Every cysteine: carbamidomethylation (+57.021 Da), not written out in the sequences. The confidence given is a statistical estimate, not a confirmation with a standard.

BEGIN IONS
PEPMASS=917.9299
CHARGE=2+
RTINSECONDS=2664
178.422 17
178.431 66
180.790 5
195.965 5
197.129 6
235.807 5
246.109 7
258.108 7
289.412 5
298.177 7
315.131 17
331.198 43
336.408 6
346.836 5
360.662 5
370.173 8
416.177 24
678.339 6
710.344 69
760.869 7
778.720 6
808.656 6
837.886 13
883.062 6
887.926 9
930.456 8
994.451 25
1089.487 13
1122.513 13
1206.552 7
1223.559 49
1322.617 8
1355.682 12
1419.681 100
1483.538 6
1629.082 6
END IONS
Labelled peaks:
197.13 internal PV
258.11 b2
298.18 internal TPV
315.13 b3
331.20 y3
416.18 b4
710.34 y13++
760.87 y14++
837.89 y16-H2O++
930.46 y9-CH4SO
994.45 y9
1122.51 y10
1223.56 y11
1322.62 y12
1355.68 y13-CH4SO
1419.68 y13
Best hit: (carb)-VDGTPVTQGM(ox)ETTQPSK (fairly high)
Modifications: carbamylation on the N-terminus and oxidation on M10; Error: +2.1 ppm; Backbone bonds with an ion: 8 of 16; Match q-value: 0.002

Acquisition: The material is from Homo sapiens. Sample conditions: material: synovial fluid, immunoprecipitated; clinical group: rheumatoid arthritis. Peptides were produced with trypsin as the protease. Spectra were recorded on Orbitrap Fusion Lumos using HCD fragmentation.